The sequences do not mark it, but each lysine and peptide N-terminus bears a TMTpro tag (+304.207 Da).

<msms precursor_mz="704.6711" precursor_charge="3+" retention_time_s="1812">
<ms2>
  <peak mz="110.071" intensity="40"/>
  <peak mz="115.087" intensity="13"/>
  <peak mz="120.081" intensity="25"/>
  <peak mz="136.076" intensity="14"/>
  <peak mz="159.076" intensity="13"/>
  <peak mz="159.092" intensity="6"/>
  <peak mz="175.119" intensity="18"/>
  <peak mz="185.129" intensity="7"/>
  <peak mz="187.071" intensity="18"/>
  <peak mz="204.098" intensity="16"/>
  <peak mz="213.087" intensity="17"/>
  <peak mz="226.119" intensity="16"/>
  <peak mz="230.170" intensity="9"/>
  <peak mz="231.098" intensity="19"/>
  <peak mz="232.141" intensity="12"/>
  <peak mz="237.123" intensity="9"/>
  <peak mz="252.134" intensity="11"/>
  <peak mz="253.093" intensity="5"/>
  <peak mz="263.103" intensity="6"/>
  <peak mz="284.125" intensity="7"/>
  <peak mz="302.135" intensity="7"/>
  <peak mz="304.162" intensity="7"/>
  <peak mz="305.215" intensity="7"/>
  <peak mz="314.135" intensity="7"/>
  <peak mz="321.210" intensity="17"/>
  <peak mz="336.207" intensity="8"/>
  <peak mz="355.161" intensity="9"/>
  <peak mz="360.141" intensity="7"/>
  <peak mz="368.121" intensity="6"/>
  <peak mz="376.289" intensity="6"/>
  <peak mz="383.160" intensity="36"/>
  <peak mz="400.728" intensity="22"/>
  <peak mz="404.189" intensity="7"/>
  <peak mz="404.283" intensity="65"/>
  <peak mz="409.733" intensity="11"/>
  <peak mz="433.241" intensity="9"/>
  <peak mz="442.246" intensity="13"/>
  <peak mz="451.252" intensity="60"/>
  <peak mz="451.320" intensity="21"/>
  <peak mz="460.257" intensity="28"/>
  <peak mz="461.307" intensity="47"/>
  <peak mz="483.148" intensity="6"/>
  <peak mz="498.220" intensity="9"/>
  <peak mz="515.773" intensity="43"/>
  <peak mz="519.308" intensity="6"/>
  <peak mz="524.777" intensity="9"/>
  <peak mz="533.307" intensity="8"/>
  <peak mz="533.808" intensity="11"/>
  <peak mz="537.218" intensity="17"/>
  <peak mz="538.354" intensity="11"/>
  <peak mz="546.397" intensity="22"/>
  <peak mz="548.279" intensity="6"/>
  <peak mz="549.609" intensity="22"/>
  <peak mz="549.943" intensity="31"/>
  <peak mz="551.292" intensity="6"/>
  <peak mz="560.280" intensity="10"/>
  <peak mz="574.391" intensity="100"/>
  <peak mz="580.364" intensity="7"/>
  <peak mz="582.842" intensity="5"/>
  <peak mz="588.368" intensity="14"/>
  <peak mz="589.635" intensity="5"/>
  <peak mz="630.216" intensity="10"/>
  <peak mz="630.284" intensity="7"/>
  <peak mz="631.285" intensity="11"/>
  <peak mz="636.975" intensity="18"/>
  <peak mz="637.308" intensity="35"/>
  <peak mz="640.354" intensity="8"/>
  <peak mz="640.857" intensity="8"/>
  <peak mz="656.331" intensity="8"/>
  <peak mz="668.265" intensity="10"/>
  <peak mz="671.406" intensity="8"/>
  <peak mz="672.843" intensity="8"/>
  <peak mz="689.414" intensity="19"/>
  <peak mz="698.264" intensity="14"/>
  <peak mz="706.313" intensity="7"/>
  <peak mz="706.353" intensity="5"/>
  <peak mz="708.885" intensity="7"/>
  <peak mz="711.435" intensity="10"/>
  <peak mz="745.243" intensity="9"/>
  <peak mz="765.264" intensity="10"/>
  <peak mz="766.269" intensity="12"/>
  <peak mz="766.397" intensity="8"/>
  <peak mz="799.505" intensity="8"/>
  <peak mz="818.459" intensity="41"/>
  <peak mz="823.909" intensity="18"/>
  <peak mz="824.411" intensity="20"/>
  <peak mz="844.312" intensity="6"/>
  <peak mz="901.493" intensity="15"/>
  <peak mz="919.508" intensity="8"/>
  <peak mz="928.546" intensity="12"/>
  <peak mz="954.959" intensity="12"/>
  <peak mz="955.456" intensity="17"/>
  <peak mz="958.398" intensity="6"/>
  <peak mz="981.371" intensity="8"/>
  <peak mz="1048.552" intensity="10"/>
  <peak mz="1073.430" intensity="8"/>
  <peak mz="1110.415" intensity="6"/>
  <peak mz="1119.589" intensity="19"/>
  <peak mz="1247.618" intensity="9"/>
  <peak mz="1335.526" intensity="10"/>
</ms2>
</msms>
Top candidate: VGIPQEHVDHDDFDAN 0.99
Modified residues: only the fixed ones | Formula: C85[13C]7H135N23[15N]2O32 | Calculated monoisotopic mass: 2110.9881 Da | Precursor mass error: +1.6 ppm | Explained intensity: 34% | Bond coverage: 12 of 15 | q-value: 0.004 | Protein: Disabled homolog 2 (Dab2, P98078) | Peptide ends: one end was not made by the enzyme
Fragment assignments:
  204.098 y2
  404.283 b1
  461.307 b2
  574.391 b3
  799.505 b5
  928.546 b6
  533.307 b7^2+
  582.842 b8^2+
  640.354 b9^2+
  708.885 b10^2+
  766.397 b11^2+
  823.909 b12^2+
  954.959 b14^2+
  187.071 y2-NH3
  376.289 a1
  546.397 a3
  355.161 internal PQE
  368.121 internal DHD
  483.148 internal DHDD
  706.313 internal PQEHVD
  110.071 Imm-H
  120.081 Imm-F
  305.215 intact tag
  640.857 b9^2+ isotope
  824.411 b12^2+ isotope
  955.456 b14^2+ isotope

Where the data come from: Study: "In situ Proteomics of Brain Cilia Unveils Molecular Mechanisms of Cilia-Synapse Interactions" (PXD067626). The sample under study is from Mus musculus. Sample details: extract: streptavidin-enriched biotinylated proteins; fraction: fraction 2. The protease here was trypsin. For these spectra the fragmentation method was HCD.